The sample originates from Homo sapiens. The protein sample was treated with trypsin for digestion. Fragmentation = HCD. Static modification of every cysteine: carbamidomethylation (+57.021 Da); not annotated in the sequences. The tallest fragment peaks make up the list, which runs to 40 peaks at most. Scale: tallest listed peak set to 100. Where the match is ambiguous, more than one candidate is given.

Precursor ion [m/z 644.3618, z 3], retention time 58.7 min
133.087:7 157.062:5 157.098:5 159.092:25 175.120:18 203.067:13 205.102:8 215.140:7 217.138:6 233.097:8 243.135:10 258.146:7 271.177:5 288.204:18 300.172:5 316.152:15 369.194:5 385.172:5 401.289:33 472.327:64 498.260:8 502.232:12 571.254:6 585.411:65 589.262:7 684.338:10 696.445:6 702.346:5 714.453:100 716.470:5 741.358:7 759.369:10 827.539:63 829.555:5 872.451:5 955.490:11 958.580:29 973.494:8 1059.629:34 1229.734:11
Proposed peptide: SDIWSLGITMIELAILR - 99%
PTMs: none | Monoisotopic mass: 1930.0598 Da | Matched intensity: 92% | Protein's organism: Homo sapiens | Neutral mass: 1930.064 Da | Order not fixed by the main ion series: S1-D2
Peak annotations:
714.45  y6
585.41  y5
472.33  y4
827.54  y7
1059.63  y9
401.29  y3
958.58  y8
159.09  W immonium
288.20  y2
175.12  y1
316.15  b3
203.07  b2
502.23  b4
1229.73  y11
955.49  b9-H2O
243.14  IE internal
684.34  b6-H2O
759.37  b7
233.10  TM internal
205.10  TM-CO internal
973.49  b9
215.14  IT internal
589.26  b5
258.15  SLG internal
741.36  b7-H2O
571.25  b5-H2O
696.45  y6-H2O
271.18  y2-NH3
702.35  b6
300.17  IW internal
872.45  b8